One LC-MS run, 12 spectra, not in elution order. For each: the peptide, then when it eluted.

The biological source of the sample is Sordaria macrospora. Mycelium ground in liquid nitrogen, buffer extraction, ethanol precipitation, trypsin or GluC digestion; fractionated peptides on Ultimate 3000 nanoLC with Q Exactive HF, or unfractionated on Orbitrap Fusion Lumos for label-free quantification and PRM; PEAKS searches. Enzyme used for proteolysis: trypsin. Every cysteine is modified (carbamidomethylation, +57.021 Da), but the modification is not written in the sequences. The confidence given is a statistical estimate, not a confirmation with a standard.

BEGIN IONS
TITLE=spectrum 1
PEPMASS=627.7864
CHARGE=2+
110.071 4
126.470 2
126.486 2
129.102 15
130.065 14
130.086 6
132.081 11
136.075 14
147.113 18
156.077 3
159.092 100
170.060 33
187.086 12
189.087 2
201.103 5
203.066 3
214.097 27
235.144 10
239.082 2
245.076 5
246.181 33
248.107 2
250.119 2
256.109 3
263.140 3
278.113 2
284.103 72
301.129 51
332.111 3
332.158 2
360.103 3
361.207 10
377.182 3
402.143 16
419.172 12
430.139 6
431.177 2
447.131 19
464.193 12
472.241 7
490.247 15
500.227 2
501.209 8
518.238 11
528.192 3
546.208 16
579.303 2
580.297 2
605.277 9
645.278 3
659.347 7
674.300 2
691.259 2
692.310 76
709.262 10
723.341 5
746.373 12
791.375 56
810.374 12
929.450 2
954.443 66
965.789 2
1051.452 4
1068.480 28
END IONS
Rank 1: WNYVSDEDVK
Confidence: almost certain
Lower-ranked matches: nothing close
Peak identities: 129.10 [y1-18] | 130.09 [y1-17] | 136.08 [imm Y] | 147.11 [y1] | 159.09 [imm W] | 203.07 [int(SD)] | 235.14 [int(YV-28)] | 245.08 [int(DE)] | 246.18 [y2] | 250.12 [int(NY-28)] | 263.14 [int(YV)] | 278.11 [int(NY)] | 284.10 [b2-17] | 301.13 [b2] | 332.11 [int(SDE)] | 360.10 [int(DED)] | 361.21 [y3] | 377.18 [int(NYV)] | 431.18 [int(VSDE)] | 464.19 [b3] | 472.24 [y4-18] | 490.25 [y4] | 605.28 [y5] | 674.30 [y6-18] | 692.31 [y6] | 791.38 [y7] | 954.44 [y8] | 1051.45 [y9-17] | 1068.48 [y9]
Retention time: 33.4 min

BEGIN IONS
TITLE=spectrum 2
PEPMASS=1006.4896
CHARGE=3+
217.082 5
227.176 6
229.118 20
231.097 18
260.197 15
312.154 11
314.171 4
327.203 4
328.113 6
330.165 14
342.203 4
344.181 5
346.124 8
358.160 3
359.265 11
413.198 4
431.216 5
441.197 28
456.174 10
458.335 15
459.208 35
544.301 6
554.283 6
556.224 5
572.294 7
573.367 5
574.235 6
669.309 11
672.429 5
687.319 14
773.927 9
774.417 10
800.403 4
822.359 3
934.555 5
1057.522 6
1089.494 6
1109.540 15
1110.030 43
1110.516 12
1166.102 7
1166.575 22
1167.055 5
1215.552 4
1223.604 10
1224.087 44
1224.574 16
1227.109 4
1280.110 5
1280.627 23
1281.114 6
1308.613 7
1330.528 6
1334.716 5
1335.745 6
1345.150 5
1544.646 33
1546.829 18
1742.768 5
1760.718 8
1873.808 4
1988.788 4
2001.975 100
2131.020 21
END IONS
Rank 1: LDTEIDLSEPENDPDREDYVVDVVLK
Confidence: almost certain
Lower-ranked matches: nothing close
Peak identities: 217.08 [int(DT)] | 229.12 [b2] | 231.10 [int(TE)] | 260.20 [y2] | 312.15 [b3-18] | 314.17 [int(VVD)] | 328.11 [int(DPD)] | 330.17 [b3] | 342.20 [int(IDL)] | 344.18 [int(TEI)] | 346.12 [int(DTE)] | 358.16 [int(EID)] | 359.27 [y3] | 431.22 [a4] | 441.20 [b4-18] | 456.17 [int(PEND)] | 458.34 [y4] | 459.21 [b4] | 544.30 [a5] | 554.28 [b5-18] | 572.29 [b5] | 573.37 [y5] | 669.31 [b6-18] | 672.43 [y6] | 687.32 [b6] | 800.40 [b7] | 934.56 [y8] | 1109.54 [y19^2] | 1224.57 [b11-18] | 1280.11 [y22^2] | 1334.72 [y11] | 1546.83 [y13] | 2001.98 [y17] | 2131.02 [y18]
Retention time: 79.9 min

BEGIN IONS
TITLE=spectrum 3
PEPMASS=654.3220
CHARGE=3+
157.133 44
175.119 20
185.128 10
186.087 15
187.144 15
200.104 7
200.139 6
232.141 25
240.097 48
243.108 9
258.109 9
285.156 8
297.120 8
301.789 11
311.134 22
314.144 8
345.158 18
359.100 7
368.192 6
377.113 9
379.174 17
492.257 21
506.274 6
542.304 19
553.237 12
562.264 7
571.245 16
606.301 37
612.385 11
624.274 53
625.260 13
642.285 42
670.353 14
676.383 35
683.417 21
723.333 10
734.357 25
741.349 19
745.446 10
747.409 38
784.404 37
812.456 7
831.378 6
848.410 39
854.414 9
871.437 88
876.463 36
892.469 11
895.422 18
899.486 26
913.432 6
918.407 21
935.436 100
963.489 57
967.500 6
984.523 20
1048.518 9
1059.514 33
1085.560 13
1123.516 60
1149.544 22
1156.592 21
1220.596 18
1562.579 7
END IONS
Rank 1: EQAQNAVATLSNQNLM(ox)GR
Confidence: almost certain
Lower-ranked matches: nothing close
Peak identities: 175.12 [y1] | 186.09 [int(NA)] | 200.10 [int(QA)] | 232.14 [y2] | 240.10 [b2-18] | 243.11 [int(QN)] | 258.11 [b2] | 285.16 [int(NAV)] | 311.13 [b3-18] | 314.14 [int(AQN)] | 379.17 [y3] | 492.26 [y4] | 542.30 [y5-64] | 553.24 [b5-18] | 571.25 [b5] | 606.30 [y5] | 624.27 [b6-18] | 625.26 [b6-17] | 642.29 [b6] | 723.33 [b7-18] | 734.36 [y6] | 741.35 [b7] | 784.40 [y7-64] | 831.38 [y7-17] | 848.41 [y7] | 871.44 [y8-64] | 895.42 [b9-18] | 913.43 [b9] | 918.41 [y8-17] | 935.44 [y8] | 984.52 [y9-64] | 1048.52 [y9] | 1085.56 [y10-64] | 1220.60 [y11]
Retention time: 41.1 min

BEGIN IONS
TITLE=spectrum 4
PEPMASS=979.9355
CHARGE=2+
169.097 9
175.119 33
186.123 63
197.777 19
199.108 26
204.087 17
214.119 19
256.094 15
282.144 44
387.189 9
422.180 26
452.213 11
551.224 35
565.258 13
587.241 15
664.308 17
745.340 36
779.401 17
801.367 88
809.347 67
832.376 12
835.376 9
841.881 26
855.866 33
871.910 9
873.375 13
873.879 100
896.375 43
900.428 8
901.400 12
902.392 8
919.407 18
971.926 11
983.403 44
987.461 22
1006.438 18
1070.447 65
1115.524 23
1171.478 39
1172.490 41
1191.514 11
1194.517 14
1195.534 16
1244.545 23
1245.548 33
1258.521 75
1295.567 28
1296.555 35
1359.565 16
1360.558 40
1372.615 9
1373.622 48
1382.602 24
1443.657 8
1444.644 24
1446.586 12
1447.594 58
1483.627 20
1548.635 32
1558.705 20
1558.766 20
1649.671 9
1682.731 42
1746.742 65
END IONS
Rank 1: DSAQNAQEQSVHIESCR
Confidence: almost certain
Lower-ranked matches: nothing close
Peak identities: 175.12 [y1] | 256.09 [b3-18] | 422.18 [y3] | 551.22 [y4] | 587.24 [b6] | 664.31 [y5] | 801.37 [y6] | 900.43 [y7] | 987.46 [y8] | 1115.52 [y9] | 1295.57 [b12] | 1372.62 [y11] | 1443.66 [y12]
Further peaks fit a co-eluting peptide: NVPTTSTSTSSSPM(ox)STSDR, 2+, precursor 979.93. Ions: 214.12 [b2] | 565.26 [y5] | 809.35 [y7] | 896.38 [y8] | 983.40 [y9] | 1070.45 [y10] | 1258.52 [y12] | 1359.57 [y13]
Retention time: 17.7 min

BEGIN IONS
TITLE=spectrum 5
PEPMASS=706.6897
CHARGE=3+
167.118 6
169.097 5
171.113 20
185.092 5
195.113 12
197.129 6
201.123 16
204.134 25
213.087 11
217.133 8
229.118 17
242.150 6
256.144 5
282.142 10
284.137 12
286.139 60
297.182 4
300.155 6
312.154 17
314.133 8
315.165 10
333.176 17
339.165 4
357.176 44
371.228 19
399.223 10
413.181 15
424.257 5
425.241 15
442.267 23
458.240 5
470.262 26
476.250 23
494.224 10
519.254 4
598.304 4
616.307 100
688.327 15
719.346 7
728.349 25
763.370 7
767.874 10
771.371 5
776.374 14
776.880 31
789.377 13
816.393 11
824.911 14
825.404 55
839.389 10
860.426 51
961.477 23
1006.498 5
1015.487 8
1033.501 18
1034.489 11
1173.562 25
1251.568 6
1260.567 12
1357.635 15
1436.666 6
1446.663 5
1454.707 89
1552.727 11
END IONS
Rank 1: GLDLAPPPPSPDTPFPWEGK
Confidence: almost certain
Lower-ranked matches: nothing close
Peak identities: 167.12 [int(PP-28)] | 169.10 [int(AP)] | 171.11 [b2] | 185.09 [int(PS)] | 195.11 [int(PP)] | 201.12 [int(LD-28)] | 204.13 [y2] | 213.09 [int(PD)] | 229.12 [int(LD)] | 256.14 [int(PW-28)] | 282.14 [int(PPS)] | 284.14 [int(PW)] | 286.14 [b3] | 300.16 [int(DLA)] | 314.13 [int(PDT)] | 315.17 [y3-18] | 333.18 [y3] | 371.23 [a4] | 399.22 [b4] | 413.18 [int(PWE)] | 442.27 [a5] | 470.26 [b5] | 476.25 [int(PPPPS)] | 494.22 [int(PPSPD)] | 519.25 [y4] | 598.30 [y5-18] | 616.31 [y5] | 719.35 [y13-17^2] | 763.37 [y6] | 767.87 [y14-17^2] | 776.37 [y14^2] | 816.39 [y15-17^2] | 824.91 [y15^2] | 860.43 [y7] | 961.48 [y8] | 1173.56 [y10] | 1260.57 [y11] | 1357.64 [y12] | 1436.67 [y13-18] | 1454.71 [y13]
Retention time: 83.8 min

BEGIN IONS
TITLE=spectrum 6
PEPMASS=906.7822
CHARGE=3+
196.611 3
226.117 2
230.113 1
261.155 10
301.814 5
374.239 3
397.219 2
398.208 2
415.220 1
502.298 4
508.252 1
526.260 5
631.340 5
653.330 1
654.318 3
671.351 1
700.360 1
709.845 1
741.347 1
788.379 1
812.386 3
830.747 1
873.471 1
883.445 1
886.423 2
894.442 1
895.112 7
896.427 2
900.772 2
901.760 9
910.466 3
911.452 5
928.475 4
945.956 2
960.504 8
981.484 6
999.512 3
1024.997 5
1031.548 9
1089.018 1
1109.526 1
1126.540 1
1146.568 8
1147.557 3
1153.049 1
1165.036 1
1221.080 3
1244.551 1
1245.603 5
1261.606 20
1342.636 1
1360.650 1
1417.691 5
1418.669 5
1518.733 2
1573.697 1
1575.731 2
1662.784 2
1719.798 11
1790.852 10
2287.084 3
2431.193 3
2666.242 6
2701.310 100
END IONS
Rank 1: QTGKQQSAVAGSGTGVDDASNKEQINK
Confidence: almost certain
Lower-ranked matches: nothing close
Peak identities: 230.11 [b2] | 261.16 [y2] | 374.24 [y3] | 397.22 [b4-18] | 398.21 [b4-17] | 502.30 [y4] | 526.26 [b5-17] | 631.34 [y5] | 653.33 [b6-18] | 654.32 [b6-17] | 671.35 [b6] | 741.35 [b7-17] | 788.38 [y15^2] | 812.39 [b8-17] | 873.47 [y7] | 900.77 [prec-18^3] | 910.47 [b9-18] | 911.45 [b9-17] | 928.48 [b9] | 960.50 [y8] | 999.51 [b10] | 1031.55 [y9] | 1126.54 [b12-17] | 1146.57 [y10] | 1221.08 [b25-17^2] | 1244.55 [y11-17] | 1261.61 [y11] | 1342.64 [y12-18] | 1360.65 [y12] | 1417.69 [y13] | 1518.73 [y14] | 1575.73 [y15] | 1662.78 [y16] | 1719.80 [y17] | 1790.85 [y18] | 2287.08 [y23-17]
Retention time: 10.2 min

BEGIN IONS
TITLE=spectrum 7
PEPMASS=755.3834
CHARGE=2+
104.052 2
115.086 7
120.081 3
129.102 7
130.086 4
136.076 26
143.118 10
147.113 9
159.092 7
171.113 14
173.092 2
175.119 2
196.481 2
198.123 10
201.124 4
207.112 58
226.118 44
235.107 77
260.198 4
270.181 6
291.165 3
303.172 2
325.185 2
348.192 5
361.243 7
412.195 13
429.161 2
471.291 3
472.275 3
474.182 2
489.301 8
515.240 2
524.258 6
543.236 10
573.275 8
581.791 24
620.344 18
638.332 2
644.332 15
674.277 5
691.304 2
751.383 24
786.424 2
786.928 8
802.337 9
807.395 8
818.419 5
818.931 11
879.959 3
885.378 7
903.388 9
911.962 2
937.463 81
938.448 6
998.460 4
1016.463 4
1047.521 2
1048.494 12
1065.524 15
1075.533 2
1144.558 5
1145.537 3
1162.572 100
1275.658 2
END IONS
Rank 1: AYIPQWMMQTLK
Confidence: almost certain
Lower-ranked matches: nothing close
Peak identities: 104.05 [imm M] | 129.10 [y1-18] | 130.09 [y1-17] | 136.08 [imm Y] | 147.11 [y1] | 159.09 [imm W] | 198.12 [int(PQ-28)] | 207.11 [a2] | 226.12 [int(PQ)] | 235.11 [b2] | 260.20 [y2] | 348.19 [b3] | 361.24 [y3] | 412.20 [int(PQW)] | 471.29 [y4-18] | 472.28 [y4-17] | 489.30 [y4] | 524.26 [y8-18^2] | 543.24 [int(PQWM)] | 573.28 [y9-17^2] | 581.79 [y9^2] | 620.34 [y5] | 638.33 [y10^2] | 674.28 [int(PQWMM)] | 751.38 [y6] | 802.34 [int(PQWMMQ)] | 937.46 [y7] | 1048.49 [y8-17] | 1065.52 [y8] | 1144.56 [y9-18] | 1145.54 [y9-17] | 1162.57 [y9] | 1275.66 [y10]
Retention time: 75.4 min

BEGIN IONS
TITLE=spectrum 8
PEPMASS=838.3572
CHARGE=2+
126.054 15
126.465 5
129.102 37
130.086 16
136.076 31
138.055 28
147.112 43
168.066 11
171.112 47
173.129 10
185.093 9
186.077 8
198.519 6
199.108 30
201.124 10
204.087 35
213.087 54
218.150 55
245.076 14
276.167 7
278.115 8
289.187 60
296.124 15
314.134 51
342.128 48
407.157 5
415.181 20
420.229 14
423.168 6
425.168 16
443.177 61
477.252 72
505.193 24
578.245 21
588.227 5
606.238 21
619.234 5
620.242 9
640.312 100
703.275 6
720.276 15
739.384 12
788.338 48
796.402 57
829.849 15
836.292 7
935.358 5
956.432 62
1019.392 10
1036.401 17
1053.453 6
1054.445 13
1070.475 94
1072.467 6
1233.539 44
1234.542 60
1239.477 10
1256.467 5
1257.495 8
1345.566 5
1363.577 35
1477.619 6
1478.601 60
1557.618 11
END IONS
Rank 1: TPDEYNCGVYGMAAK
Confidence: almost certain
Lower-ranked matches: nothing close
Peak identities: 129.10 [y1-18] | 130.09 [y1-17] | 136.08 [imm Y] | 147.11 [y1] | 171.11 [a2] | 185.09 [int(PD-28)] | 199.11 [b2] | 201.12 [y2-17] | 213.09 [int(PD)] | 218.15 [y2] | 245.08 [int(DE)] | 278.12 [int(YN)] | 289.19 [y3] | 296.12 [b3-18] | 314.13 [b3] | 342.13 [int(PDE)] | 407.16 [int(EYN)] | 415.18 [a4] | 420.23 [y4] | 423.17 [int(YGMA)] | 425.17 [b4-18] | 443.18 [b4] | 477.25 [y5] | 505.19 [int(PDEY)] | 578.25 [a5] | 588.23 [b5-18] | 606.24 [b5] | 619.23 [int(PDEYN)] | 640.31 [y6] | 720.28 [b6] | 739.38 [y7] | 796.40 [y8] | 829.85 [prec-17^2] | 956.43 [y9] | 1036.40 [b9] | 1053.45 [y10-17] | 1070.48 [y10] | 1233.54 [y11] | 1234.54 [y11 iso1] | 1345.57 [y12-17] | 1477.62 [y13] | 1557.62 [y14-17]
Retention time: 37.6 min

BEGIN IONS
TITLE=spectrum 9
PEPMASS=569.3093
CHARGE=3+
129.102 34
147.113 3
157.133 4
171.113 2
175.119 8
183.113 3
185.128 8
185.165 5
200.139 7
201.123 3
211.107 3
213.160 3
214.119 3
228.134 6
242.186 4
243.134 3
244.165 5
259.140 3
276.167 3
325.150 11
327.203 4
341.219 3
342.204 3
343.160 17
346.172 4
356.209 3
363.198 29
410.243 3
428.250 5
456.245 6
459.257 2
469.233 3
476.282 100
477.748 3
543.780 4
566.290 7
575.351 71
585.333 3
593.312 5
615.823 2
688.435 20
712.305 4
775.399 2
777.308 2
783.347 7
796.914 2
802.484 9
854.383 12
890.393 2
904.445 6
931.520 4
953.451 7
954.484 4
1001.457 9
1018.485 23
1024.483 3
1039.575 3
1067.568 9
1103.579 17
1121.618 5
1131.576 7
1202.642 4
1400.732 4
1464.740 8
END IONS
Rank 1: LKKEEM(ox)ENLVISTR
Confidence: almost certain
Lower-ranked matches: nothing close
Peak identities: 175.12 [y1] | 183.11 [int(IS-18)] | 185.17 [int(LV-28)] | 200.14 [int(NL-28)] | 201.12 [int(IS)] | 213.16 [int(LV)] | 228.13 [int(NL)] | 242.19 [b2] | 259.14 [y2-17] | 276.17 [y2] | 327.20 [int(NLV)] | 346.17 [y3-17] | 363.20 [y3] | 456.25 [int(ENLV)] | 459.26 [y4-17] | 476.28 [y4] | 566.29 [b9^2] | 575.35 [y5] | 615.82 [b10^2] | 688.44 [y6] | 775.40 [b6] | 796.91 [y13^2] | 802.48 [y7] | 904.45 [b7] | 931.52 [y8] | 954.48 [b8-64] | 1001.46 [b8-17] | 1018.49 [b8] | 1067.57 [b9-64] | 1103.58 [a9] | 1131.58 [b9] | 1400.73 [y12-64] | 1464.74 [y12]
Retention time: 17.1 min

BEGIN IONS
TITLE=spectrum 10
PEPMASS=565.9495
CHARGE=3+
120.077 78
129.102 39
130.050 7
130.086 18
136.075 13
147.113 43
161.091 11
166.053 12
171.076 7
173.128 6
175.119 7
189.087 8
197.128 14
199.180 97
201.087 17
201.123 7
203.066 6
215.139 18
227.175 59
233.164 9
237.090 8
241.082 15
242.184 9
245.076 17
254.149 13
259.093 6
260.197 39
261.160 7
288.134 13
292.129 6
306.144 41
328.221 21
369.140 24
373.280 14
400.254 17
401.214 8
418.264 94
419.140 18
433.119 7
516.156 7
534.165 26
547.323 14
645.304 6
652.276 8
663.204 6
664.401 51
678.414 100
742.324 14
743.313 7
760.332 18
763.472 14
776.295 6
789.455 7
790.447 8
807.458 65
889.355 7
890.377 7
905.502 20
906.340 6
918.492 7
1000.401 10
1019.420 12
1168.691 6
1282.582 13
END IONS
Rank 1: ILTSDDDEEIFGTLK
Confidence: almost certain
Lower-ranked matches: nothing close
Peak identities: 129.10 [y1-18] | 130.09 [y1-17] | 147.11 [y1] | 161.09 [int(TS-28)] | 171.08 [int(TS-18)] | 189.09 [int(TS)] | 197.13 [int(LT-18)] | 199.18 [a2] | 201.12 [y4-17^2] | 203.07 [int(SD)] | 215.14 [int(LT)] | 227.18 [b2] | 233.16 [int(IF-28)] | 241.08 [int(EE-18)] | 242.18 [y2-18] | 245.08 [int(DE)] | 259.09 [int(EE)] | 260.20 [y2] | 261.16 [int(IF)] | 288.13 [int(FGT-18)] | 306.14 [int(FGT)] | 328.22 [b3] | 400.25 [y4-18] | 418.26 [y4] | 419.14 [int(TSDD)] | 433.12 [int(SDDD)] | 547.32 [y5-18] | 645.30 [b6] | 678.41 [y6] | 742.32 [b7-18] | 760.33 [b7] | 789.46 [y7-18] | 807.46 [y7] | 918.49 [y8-18] | 1000.40 [b9-18]
Retention time: 67.4 min

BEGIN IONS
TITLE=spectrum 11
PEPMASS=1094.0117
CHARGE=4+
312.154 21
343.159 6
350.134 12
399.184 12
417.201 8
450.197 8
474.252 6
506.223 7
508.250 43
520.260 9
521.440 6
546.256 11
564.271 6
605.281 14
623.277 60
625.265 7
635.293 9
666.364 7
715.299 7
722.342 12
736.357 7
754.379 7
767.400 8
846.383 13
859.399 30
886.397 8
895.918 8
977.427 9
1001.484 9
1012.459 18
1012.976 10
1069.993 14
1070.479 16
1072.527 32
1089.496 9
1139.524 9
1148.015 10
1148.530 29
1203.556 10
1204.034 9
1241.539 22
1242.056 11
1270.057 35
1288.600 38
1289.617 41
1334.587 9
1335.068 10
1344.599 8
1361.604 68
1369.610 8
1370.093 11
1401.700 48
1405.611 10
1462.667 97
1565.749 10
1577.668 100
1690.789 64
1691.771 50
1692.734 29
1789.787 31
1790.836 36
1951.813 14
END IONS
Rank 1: DTLSFATFNKYLYAAEGGEGVDAYVIDTGTNTEHVDFEGR
Confidence: almost certain
Lower-ranked matches: nothing close
Peak identities: 312.15 [b3-18] | 343.16 [int(GEGV)] | 350.13 [int(DAY)] | 399.18 [b4-18] | 417.20 [b4] | 508.25 [y4] | 546.26 [b5-18] | 564.27 [b5] | 623.28 [y5] | 635.29 [b6] | 722.34 [y6] | 736.36 [b7] | 859.40 [y7] | 1012.46 [y18^2] | 1069.99 [y19^2] | 1089.50 [y9] | 1139.52 [y21-17^2] | 1148.02 [y21^2] | 1203.56 [y10] | 1204.03 [y22-17^2] | 1288.60 [b11] | 1344.60 [y12-17] | 1361.60 [y12] | 1369.61 [y26^2] | 1401.70 [b12] | 1462.67 [y13] | 1577.67 [y14] | 1690.79 [y15]
Retention time: 93.1 min

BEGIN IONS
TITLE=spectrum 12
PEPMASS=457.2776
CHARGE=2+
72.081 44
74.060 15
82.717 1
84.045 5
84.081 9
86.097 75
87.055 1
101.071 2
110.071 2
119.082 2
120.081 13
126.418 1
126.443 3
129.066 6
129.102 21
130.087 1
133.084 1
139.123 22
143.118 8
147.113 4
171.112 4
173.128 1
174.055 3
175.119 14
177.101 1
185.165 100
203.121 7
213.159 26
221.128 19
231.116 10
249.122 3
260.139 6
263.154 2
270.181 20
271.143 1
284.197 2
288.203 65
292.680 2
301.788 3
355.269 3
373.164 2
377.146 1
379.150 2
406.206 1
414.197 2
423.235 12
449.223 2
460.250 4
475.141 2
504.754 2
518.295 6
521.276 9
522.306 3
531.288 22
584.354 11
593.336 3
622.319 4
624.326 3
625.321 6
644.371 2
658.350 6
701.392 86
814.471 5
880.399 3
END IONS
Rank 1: VIGIAGDIR
Confidence: almost certain
Lower-ranked matches: nothing close
Peak identities: 72.08 [imm V] | 86.10 [imm L/I] | 101.07 [int(AG-28)] | 129.07 [int(AG)] | 143.12 [int(IG-28)] | 171.11 [int(IG)] | 175.12 [y1] | 185.17 [a2] | 213.16 [b2] | 270.18 [b3] | 284.20 [int(IGI)] | 288.20 [y2] | 460.25 [y4] | 531.29 [y5] | 644.37 [y6] | 701.39 [y7] | 814.47 [y8]
Retention time: 39.2 min